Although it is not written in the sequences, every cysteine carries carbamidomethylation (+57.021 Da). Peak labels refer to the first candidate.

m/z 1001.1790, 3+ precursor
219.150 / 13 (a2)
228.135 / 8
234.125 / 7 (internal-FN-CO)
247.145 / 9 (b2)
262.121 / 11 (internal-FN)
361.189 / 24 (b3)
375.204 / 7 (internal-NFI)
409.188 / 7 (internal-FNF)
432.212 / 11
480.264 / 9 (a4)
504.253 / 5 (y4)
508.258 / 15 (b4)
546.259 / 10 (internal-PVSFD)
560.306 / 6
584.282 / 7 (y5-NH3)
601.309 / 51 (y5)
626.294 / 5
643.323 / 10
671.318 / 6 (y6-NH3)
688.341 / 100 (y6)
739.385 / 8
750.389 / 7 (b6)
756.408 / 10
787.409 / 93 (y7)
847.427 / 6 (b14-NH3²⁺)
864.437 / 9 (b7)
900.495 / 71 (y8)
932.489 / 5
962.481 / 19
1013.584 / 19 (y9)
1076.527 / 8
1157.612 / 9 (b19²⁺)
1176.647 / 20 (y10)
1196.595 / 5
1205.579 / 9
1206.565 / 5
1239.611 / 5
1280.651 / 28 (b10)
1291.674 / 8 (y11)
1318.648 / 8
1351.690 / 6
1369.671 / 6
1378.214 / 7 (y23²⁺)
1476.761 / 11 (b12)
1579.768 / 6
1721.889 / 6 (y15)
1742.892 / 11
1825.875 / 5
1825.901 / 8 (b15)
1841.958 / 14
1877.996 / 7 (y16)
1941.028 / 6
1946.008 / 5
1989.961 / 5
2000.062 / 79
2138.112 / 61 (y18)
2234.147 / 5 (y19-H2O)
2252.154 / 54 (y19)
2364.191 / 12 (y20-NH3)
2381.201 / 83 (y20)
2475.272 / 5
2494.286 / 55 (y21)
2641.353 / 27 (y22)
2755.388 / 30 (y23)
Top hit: VFNFIENPYRPVSFDYLLVSPQNSR
Confidence: high, 99%
Other possibilities: nothing close
PTMs: none
Formula: C140H205N35O39
Calculated mass: 3000.5134 Da
Share of listed intensity explained: 77%
Bonds covered: 17 of 24
Observed mass: 3000.515 Da
Order taken from the database: V1-F2, P8-Y9, P11-V12, S13-F14, Q22-R25

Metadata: The sample originates from Enterobacter cloacae. Experimental condition: strain: ATCC 23355; material: cell lysate; extract: streptavidin enrichment of click-labelled proteins. Proteins were cut into peptides with trypsin. Mass spectrometer: Q Exactive Plus. Charge deconvolution was applied to those fragments whose charge was readable.